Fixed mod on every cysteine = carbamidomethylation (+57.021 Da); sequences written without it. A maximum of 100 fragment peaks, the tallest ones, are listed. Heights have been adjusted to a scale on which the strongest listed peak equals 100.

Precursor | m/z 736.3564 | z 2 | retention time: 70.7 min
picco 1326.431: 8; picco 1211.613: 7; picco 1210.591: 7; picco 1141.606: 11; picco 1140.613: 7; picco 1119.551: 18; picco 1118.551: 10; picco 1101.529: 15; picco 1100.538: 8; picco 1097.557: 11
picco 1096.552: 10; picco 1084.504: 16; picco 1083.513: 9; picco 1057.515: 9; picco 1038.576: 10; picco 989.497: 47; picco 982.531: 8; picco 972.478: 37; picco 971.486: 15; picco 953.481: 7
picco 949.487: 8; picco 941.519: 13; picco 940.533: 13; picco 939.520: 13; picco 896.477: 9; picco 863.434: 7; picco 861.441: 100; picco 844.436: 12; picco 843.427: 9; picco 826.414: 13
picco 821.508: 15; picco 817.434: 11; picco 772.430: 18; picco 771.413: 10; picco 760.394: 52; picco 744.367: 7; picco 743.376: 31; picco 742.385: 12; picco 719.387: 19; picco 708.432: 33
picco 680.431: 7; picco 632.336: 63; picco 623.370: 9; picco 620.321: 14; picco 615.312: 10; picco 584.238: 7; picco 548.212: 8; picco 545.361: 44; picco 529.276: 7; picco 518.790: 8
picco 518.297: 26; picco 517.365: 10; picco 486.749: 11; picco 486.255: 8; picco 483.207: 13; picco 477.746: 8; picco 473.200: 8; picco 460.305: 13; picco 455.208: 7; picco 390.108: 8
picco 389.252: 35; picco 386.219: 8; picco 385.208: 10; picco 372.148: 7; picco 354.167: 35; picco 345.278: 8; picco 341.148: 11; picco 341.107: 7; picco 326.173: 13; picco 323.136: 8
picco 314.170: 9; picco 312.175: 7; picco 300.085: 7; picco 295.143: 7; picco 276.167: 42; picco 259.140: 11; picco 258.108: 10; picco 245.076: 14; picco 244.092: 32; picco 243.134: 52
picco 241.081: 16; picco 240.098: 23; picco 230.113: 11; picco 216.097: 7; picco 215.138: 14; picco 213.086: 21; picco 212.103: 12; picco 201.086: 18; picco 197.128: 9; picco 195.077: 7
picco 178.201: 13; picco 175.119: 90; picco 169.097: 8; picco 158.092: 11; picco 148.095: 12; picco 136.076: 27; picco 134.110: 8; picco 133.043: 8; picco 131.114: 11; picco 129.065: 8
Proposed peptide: [Gln->pyro-Glu]-QELEQTQNELTR 0.99
Calculated monoisotopic mass: 1470.6951 Da
Precursor mass error: +2.2 ppm
Share of listed intensity explained: 56%
Cleavages seen: 10 of 11
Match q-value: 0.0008
Source protein: Kinesin-like protein KIF3B (Kif3b, Q61771)
Order not shown by the fragments: Q1-E2
Peak annotations:
861.44: y7
175.12: y1
632.34: y5
760.39: y6
243.13: internal-EL
989.50: y8
276.17: y2
972.48: y8-NH3
354.17: b3
389.25: y3
244.09: internal-NE
743.38: y6-NH3
518.30: y4
240.10: internal-EQ-H2O
213.09: a2
241.08: b2
1101.53: y9-NH3
971.49: y8-H2O
215.14: internal-LT
483.21: b4
326.17: a3
212.10: internal-QT-H2O
742.39: y6-H2O
486.75: y8-NH3^2
230.11: internal-QT
158.09: y1-NH3
259.14: y2-NH3
258.11: internal-EQ
1118.55: y9
615.31: y5-NH3
197.13: internal-LT-H2O
843.43: y7-H2O
486.26: y8-H2O^2
1100.54: y9-H2O
473.20: internal-TQNE
216.10: internal-NE-CO

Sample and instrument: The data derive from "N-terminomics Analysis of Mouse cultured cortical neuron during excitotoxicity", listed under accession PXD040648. The sample comes from Mus musculus. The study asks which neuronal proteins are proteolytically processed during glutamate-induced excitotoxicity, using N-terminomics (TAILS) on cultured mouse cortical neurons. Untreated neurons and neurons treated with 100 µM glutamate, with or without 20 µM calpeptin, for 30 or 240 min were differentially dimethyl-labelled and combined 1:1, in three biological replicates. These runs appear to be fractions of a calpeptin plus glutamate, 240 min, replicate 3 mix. Conditions of this sample: strain: C57BL/6; material: primary cortical neurons (embryonic, 7 days in vitro); medium: neurobasal medium with B27; extract: N-terminal peptide enrichment (TAILS); fraction: fraction 1. The proteins underwent trypsin digestion. Run on LTQ Orbitrap, fragmented with HCD.